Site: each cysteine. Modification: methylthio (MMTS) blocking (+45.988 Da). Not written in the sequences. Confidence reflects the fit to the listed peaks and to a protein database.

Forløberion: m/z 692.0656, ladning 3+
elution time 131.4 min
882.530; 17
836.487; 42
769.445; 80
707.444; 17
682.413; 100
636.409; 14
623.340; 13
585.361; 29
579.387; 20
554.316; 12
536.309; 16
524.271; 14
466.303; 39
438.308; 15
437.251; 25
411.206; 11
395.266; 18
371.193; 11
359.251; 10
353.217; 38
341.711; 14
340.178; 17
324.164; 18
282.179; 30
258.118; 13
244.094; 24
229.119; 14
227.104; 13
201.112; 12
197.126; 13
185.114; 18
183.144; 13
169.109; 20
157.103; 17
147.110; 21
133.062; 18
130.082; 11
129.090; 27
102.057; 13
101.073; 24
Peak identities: 102.057 immonium E, 147.110 y1, 227.104 PE internal, 229.119 ID internal, 244.094 DQ internal, 282.179 b3, 341.711 y6 2+, 353.217 b4, 371.193 LGAE internal, 395.266 PIAI internal, 438.308 a5, 466.303 b5, 536.309 PPELV internal, 579.387 b6, 585.361 y5, 636.409 b7, 682.413 y6, 707.444 b8, 769.445 y7, 836.487 b9, 882.530 y8
ID: APIAILGAEIDQLSPPELVK
Chance of being right: 0.99
Modifications: none; Chemical formula: C95H160N22O29; Calculated monoisotopic mass: 2073.1722 Da; Precursor mass error: +1.4 ppm; Share of listed intensity explained: 66%; Backbone bonds with an ion: 12 of 19; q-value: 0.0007; Measured neutral mass: 2073.175 Da; Order not shown by the fragments: A1-I3, I10-Q12, P16-V19

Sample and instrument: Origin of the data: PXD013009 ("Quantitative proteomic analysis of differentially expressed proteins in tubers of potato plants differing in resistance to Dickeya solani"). Sample: Solanum tuberosum. Experimental condition: material: tuber tissue. The protease used was trypsin. Spectra were acquired on Q Exactive.